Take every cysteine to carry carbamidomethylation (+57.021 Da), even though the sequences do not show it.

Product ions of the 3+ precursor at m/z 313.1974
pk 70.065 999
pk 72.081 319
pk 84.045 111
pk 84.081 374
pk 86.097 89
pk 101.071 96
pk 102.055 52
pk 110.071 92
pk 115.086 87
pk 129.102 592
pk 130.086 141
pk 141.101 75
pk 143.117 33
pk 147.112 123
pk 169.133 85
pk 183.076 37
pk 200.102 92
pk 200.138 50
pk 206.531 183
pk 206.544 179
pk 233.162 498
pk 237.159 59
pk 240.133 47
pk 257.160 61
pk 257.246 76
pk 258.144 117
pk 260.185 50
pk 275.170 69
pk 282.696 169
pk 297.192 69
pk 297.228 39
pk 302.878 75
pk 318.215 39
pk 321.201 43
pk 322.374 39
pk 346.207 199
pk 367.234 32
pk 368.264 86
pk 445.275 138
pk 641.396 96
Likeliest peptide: PAKPVVAQK (very strong, 99%)
Elemental formula: C43H76N12O11
Mass error: -5.6 ppm
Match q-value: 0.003
Organism: Mus musculus
Cleavage: one end was not made by the enzyme
Residues whose order the peaks leave open: P1-K3, P4-V5
Interpreted peaks: P immonium at 70.065, V immonium at 72.081, Q-NH3 immonium at 84.045, K-NH3 immonium at 84.081, Q immonium at 101.071, y1-H2O at 129.102, y1-NH3 at 130.086, a2 at 141.101, y1 at 147.112, int AQ at 200.102, int AK at 200.138, y2-H2O at 257.160, y2-NH3 at 258.144, y2 at 275.170, b3 at 297.192, y6(2+) at 321.201, y3 at 346.207, int PVVA at 367.234, y4 at 445.275, y6 at 641.396

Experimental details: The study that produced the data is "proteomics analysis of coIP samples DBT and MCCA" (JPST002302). Material from Mus musculus was analysed. The sample: treatment: anti-DBT antibody pull-down. Peptides were generated by digestion with trypsin. Fragmentation: HCD; instrument: Q Exactive.